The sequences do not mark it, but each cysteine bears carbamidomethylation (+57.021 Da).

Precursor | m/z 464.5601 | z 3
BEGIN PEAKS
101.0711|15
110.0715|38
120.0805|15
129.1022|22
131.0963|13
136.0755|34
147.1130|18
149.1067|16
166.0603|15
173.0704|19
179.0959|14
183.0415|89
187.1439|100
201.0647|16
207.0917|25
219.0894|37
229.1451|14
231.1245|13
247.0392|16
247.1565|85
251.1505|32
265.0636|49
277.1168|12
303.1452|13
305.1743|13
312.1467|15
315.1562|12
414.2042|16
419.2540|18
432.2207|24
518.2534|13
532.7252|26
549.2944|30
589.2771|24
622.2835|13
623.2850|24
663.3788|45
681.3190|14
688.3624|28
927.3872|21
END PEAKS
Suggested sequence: TLLHDMYDQQK
Confidence: 0.99
Alternative assignments: none found
PTMs: none; Chemical formula: C60H94N16O20S; Calculated monoisotopic mass: 1390.6551 Da; Intensity explained: 33%; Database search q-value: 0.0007; From protein: Uncharacterized protein (LOC112277892, A9T3H9); Residues: 77-87; Observed mass: 1390.658 Da
What each peak is: a2 187.1439 | imm H 110.0715 | imm Y 136.0755 | y8++ 532.7252 | b10++ 623.2850 | y9++ 589.2771 | y1-H2O 129.1022 | y7 927.3872 | y1 147.1130 | imm Q 101.0711 | y5 681.3190 | y4 518.2534

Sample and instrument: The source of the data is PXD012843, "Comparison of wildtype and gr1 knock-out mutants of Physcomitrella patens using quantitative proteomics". The origin of the sample is Physcomitrium patens. The peptides come from proteins digested with trypsin. Tandem mass spectra were obtained on Q Exactive by means of HCD fragmentation.